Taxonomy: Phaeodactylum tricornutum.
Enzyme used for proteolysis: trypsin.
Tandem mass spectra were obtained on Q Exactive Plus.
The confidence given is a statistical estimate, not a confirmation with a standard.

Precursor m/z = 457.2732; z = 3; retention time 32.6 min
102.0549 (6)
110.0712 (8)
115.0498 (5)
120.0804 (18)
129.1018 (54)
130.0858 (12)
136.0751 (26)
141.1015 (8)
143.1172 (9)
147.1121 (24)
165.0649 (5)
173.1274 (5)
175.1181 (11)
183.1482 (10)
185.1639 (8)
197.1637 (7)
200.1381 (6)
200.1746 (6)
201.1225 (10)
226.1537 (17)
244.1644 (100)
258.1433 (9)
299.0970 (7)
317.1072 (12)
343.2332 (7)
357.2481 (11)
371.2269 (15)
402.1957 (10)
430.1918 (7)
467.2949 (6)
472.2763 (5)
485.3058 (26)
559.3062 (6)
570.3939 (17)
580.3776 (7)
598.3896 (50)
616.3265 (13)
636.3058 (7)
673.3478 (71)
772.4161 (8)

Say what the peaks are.
115.05  int(GG)
129.10  y1-18
130.09  y1-17
147.11  y1
173.13  int(VT-28)
200.17  a2
201.12  int(VT)
226.15  y2-18
244.16  y2
258.14  int(TVG)
317.11  int(GGSD)
357.25  y3
371.23  int(TVGI)
467.29  b5-18
472.28  y4
485.31  b5
559.31  y5
570.39  a6
580.38  b6-18
598.39  b6
616.33  y6
673.35  y7
772.42  y8

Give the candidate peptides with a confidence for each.
KVTVGIVGGSDLPK, probability 99%

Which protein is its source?
Phosphomannomutase (PMM1, B7G492), residues 41 to 54.

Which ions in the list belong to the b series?
b5 and b6.

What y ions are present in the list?
y1, y2, y3, y4, y5, y6, y7 and y8.